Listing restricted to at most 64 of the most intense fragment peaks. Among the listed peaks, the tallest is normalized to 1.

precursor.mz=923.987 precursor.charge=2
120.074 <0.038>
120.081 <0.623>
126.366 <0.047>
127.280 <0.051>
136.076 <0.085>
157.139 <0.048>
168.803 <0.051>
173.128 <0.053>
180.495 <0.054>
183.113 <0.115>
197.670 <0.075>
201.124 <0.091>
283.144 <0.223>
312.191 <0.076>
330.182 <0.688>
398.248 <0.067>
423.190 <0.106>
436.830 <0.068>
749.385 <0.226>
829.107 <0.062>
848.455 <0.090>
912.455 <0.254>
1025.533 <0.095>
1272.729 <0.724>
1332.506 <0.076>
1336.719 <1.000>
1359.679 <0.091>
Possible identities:
* VTFYPTLLYNVLM(ox)EK: high
Mods: oxidation on M13
Theoretical neutral mass: 1845.9587 Da
Matched intensity: 68%
From protein: Phosphatidylglycerophosphatase and protein-tyrosine phosphatase 1 (LOC113504790, A0A7E5WQW4)
Protein positions: 9-23
Precursor neutral mass: 1845.959 Da
Annotated peaks: y3 at 423.190, y6 at 749.385, y7 at 912.455, y8 at 1025.533, y11 at 1336.719, b2 at 201.124, y7-CH4SO at 848.455, b2-H2O at 183.113, b3-H2O at 330.182, a2 at 173.128, internal-PTL at 312.191, Imm-F at 120.081, Imm-Y at 136.076

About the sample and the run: Species in the dataset: Spodoptera frugiperda and Trichoplusia ni. Recorded for this sample: strain: High Five; material: cells; extract: tryptic peptides, high pH reversed-phase prefractionated; method: MaxQuant Andromeda peak list, HCD FTMS. The protein sample was treated with trypsin for digestion. Charge deconvolution was applied to those fragments whose charge was readable.